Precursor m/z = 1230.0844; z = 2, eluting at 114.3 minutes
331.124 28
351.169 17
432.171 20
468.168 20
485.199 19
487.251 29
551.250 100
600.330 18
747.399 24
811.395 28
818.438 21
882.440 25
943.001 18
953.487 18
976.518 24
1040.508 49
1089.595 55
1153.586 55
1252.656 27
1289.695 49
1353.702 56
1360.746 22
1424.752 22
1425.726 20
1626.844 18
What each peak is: 351.169 [y3], 551.250 [y5], 811.395 [y7], 882.440 [y8], 953.487 [y9], 1040.508 [y10], 1153.586 [y11], 1252.656 [y12], 1353.702 [y13], 1424.752 [y14], 1626.844 [y16], 331.124 [b3], 432.171 [b4], 487.251 [y5-64], 600.330 [y6-64], 747.399 [y7-64], 818.438 [y8-64], 1089.595 [y11-64], 1360.746 [y14-64], 485.199 [b5-18]
Proposed peptide: TNDTAGDGTTTATVLSAAFIAEGM[Oxidation]K
Confidence: 99%
Elemental formula: C102H167N27O41S
Matched intensity: 83%
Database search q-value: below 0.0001
Observed mass: 2458.154 Da
Residues whose order the peaks leave open: T1-D3, A5-T9, F19-I20, A21-E22, G23-K25

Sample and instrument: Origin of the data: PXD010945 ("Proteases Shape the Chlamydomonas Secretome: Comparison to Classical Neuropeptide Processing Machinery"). Derived from Chlamydomonas reinhardtii. Conditions of this sample: material: soluble secretome of mating gametes; extract: SDS-PAGE gel slice, tryptic digest. The enzyme used for digestion was trypsin. What were the spectra measured on? Orbitrap Fusion.